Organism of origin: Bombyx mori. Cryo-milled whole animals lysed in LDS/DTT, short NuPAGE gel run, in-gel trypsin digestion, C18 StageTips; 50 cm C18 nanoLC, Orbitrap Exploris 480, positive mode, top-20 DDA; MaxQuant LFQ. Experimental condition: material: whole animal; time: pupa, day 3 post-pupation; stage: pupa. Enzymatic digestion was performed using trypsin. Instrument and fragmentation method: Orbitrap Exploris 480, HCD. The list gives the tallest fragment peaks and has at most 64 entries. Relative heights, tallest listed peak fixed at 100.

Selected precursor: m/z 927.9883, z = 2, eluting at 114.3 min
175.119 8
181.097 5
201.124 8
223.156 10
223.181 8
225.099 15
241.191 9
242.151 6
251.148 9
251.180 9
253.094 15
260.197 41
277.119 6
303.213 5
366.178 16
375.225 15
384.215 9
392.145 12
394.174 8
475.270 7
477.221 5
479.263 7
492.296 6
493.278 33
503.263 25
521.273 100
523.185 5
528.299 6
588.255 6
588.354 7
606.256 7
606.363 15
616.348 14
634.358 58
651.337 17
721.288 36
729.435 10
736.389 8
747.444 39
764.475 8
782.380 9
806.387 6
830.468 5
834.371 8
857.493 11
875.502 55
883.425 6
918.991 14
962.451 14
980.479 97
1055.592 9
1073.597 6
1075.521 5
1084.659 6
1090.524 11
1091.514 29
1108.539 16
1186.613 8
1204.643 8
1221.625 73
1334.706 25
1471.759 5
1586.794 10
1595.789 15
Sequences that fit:
* [Acetyl]-LLDHILQPTMFEDIK, 0.85
Formula: C85H135N19O25S
Calculated mass: 1853.9597 Da
Bonds covered: 11 of 14
Residues whose order the peaks leave open: L1-L2, F11-E12, I14-K15
Identified fragments: 225.10 = int DH-CO, 241.19 = a2, 242.15 = int LQ, 251.18 = b2-H2O, 253.09 = int DH, 260.20 = y2, 277.12 = int FE, 366.18 = int LDH, 375.23 = y3, 384.22 = b3, 392.15 = int FED, 477.22 = int PTMF, 479.26 = int LDHI, 492.30 = int HILQ, 493.28 = a4, 503.26 = b4-H2O, 521.27 = b4, 523.19 = int MFED, 528.30 = b9-H2O^2+, 606.36 = a5, 616.35 = b5-H2O, 634.36 = b5, 651.34 = y5, 721.29 = int PTMFED, 729.44 = b6-H2O, 736.39 = y12^2+, 747.44 = b6, 782.38 = y6, 857.49 = b7-H2O, 875.50 = b7, 883.43 = y7, 918.99 = parent-H2O^2+, 980.48 = y8, 1055.59 = b9-H2O, 1073.60 = b9, 1090.52 = y9-H2O, 1091.51 = y9-NH3, 1108.54 = y9, 1204.64 = b10, 1221.63 = y10, 1334.71 = y11, 1471.76 = y12, 1586.79 = y13, 1595.79 = b13